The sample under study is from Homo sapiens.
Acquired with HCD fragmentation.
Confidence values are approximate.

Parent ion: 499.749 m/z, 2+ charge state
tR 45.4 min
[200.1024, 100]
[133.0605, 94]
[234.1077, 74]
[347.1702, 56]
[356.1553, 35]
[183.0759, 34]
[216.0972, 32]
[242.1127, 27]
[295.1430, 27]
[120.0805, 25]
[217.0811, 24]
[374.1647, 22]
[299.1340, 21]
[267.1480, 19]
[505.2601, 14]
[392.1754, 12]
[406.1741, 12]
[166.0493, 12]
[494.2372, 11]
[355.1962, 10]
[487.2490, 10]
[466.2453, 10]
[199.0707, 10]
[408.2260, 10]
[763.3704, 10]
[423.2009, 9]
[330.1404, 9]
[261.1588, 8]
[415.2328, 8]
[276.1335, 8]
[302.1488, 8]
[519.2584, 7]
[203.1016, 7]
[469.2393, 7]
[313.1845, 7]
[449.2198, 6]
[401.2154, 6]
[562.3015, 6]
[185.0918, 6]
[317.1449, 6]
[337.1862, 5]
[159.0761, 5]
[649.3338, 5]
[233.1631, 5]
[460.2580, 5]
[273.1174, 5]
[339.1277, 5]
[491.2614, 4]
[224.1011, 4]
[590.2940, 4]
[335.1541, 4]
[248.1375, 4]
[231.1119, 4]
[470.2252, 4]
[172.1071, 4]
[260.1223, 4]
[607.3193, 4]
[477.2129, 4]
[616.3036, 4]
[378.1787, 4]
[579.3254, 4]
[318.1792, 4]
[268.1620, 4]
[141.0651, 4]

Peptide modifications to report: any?
No, none.

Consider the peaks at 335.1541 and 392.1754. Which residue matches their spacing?
The spacing comes out at 57.0213. That corresponds to glycine (G), residue mass 57.0215.

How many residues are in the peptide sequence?
It contains 9 residues.

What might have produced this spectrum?
AQFFLGTTN
Probability: 99%

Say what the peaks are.
120.08 = imm F; 133.06 = y1; 141.07 = internal GT-H2O; 159.08 = internal GT; 172.11 = a2; 183.08 = b2-NH3; 185.09 = internal TT-H2O; 200.10 = b2; 203.10 = internal TT; 216.10 = y2-H2O; 217.08 = y2-NH3; 233.16 = internal FL-CO; 234.11 = y2; 242.11 = internal GTT-H2O; 248.14 = internal QF-CO; 260.12 = internal GTT; 261.16 = internal FL; 267.15 = internal FF-CO; 276.13 = internal QF; 295.14 = internal FF; 317.14 = y3-H2O; 318.18 = internal FLG; 330.14 = b3-NH3; 335.15 = y3; 347.17 = b3; 374.16 = y4-H2O; 392.18 = y4; 408.23 = internal FFL; 423.20 = internal QFF; 466.25 = a4; 477.21 = b4-NH3; 487.25 = y5-H2O; 494.24 = b4; 505.26 = y5; 579.33 = a5; 590.29 = b5-NH3; 607.32 = b5

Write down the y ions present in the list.
y1, y2, y3, y4 and y5.

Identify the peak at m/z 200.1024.
What appears at m/z 200.1024 is b2, namely the first 2 residues (AQ), charge 1+.